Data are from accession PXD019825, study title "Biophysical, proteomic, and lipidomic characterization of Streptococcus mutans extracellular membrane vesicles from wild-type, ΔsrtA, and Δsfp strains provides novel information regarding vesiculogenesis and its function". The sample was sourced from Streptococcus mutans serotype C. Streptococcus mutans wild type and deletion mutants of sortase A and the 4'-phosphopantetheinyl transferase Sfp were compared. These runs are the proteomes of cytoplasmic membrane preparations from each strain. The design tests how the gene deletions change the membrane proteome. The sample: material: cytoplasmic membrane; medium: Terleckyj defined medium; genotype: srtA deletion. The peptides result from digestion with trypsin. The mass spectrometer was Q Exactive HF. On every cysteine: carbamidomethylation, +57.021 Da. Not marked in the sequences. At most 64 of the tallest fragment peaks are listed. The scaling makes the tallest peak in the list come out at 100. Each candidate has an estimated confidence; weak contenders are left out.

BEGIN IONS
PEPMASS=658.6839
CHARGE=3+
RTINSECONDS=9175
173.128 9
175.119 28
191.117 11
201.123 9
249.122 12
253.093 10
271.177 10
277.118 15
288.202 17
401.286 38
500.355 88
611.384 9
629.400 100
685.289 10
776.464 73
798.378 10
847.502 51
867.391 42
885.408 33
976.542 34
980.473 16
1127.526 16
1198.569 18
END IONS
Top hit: GDFIHDLSLEAFEVLLR, 0.99
Matched intensity: 98%
Bonds covered: 11 of 16
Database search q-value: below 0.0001
Protein: Diadenylate cyclase (cdaA, A0AAX1K476)
Position in protein: 244-260
Species: Streptococcus mutans
Observed mass: 1973.030 Da
Order taken from the database: G1-D6
Peak assignments: y_5 629.400; y_4 500.355; y_6 776.464; y_7 847.502; b_8-H2O 867.391; y_3 401.286; y_8 976.542; b_8 885.408; y_1 175.119; b_11 1198.569; y_2 288.202; b_10 1127.526; b_9-H2O 980.473; internal-FE 277.118; internal-FE-CO 249.122; b_7 798.378; b_6 685.289; internal-HD 253.093; y_2-NH3 271.177; y_5-H2O 611.384; internal-LS-CO 173.128; internal-LS 201.123